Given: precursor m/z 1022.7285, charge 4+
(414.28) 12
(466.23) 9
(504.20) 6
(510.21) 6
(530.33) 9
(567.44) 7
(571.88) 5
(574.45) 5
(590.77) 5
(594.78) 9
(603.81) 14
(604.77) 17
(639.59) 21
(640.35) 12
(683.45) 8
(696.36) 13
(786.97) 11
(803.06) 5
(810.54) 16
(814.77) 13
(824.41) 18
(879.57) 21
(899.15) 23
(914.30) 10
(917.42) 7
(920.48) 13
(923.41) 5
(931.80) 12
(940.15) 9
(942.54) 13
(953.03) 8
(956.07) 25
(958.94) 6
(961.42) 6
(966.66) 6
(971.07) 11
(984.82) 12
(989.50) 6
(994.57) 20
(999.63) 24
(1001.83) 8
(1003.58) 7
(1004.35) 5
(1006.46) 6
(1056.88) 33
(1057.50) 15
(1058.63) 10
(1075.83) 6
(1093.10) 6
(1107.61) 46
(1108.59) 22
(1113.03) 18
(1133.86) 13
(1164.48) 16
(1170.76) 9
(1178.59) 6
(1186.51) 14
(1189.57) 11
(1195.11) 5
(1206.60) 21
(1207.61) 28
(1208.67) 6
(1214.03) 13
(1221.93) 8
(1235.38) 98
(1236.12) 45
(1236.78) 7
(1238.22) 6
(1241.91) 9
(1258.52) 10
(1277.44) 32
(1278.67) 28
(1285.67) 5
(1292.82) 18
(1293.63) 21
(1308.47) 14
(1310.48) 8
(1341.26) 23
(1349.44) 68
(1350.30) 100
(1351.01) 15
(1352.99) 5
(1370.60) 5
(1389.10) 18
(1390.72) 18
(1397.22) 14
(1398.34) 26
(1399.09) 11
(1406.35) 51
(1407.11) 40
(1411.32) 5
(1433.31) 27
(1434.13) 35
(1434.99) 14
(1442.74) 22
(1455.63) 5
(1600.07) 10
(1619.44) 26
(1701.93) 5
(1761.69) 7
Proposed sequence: AAFSC[Carbamidomethyl]DKVDIVAINDPFIDLNYMVYMFQYDSTHGK - 0.90
Formula: C185H271N43O56S3
Precursor error: +0.2 ppm
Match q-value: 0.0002
Order not shown by the fragments: A1-S4, C5-V8, D9-I10, D19-L20, N21-Y22, M23-K35
Peak annotations:
b11++	603.81
b12++	639.59
b15++	810.54
b8	879.57
y8-H2O	917.42
y15++	942.54
b9 or y25+++	994.57
y17++	1056.88
b10	1107.61
b10 isotope	1108.59
y18++	1113.03
y19++	1186.51
b11-NH3	1189.57
b11	1206.60
y20++	1235.38
y31+++	1238.22
b22++	1241.91
b12	1277.44
y21++	1292.82
y22++	1349.44
b13	1390.72
y23++	1406.35

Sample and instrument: Organism: Rattus norvegicus. Sample conditions: strain: Brown Norway; material: retina. The protease here was trypsin. Source instrument: LTQ Orbitrap Velos. MS2 resolution: low (0.5 m/z tolerance).